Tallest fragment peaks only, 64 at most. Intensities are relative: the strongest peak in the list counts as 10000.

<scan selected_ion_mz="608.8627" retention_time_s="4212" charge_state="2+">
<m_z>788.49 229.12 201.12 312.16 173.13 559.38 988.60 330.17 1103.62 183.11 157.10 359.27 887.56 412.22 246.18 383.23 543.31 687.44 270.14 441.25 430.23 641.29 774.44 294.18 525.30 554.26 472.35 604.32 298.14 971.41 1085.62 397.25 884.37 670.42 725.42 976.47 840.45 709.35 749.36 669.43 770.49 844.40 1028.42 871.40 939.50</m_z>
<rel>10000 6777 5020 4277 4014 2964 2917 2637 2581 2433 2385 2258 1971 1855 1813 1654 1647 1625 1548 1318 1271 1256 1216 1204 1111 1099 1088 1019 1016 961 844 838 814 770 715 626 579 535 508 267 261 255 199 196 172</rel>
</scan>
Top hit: IDTVTQSLLVK (99%)
Modified residues: none
Formula: C54H97N13O18
Protein's organism: Salmo salar
Measured neutral mass: 1215.711 Da
Fragment ions: 201.12 is a2; 229.12 is b2; 246.18 is y2; 312.16 is b3-H2O; 330.17 is b3; 359.27 is y3; 430.23 is internal-TVTQ; 472.35 is y4; 543.31 is y10-H2O^2+; 559.38 is y5; 669.43 is y6-H2O; 670.42 is y6-NH3; 687.44 is y6; 788.49 is y7; 840.45 is b8-H2O; 887.56 is y8; 988.60 is y9; 1085.62 is y10-H2O; 1103.62 is y10

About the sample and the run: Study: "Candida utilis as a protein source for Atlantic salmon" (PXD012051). This one is from Salmo salar. Conditions of this sample: material: blood plasma. Digestion of the proteins employed trypsin. MS/MS acquired on Q Exactive.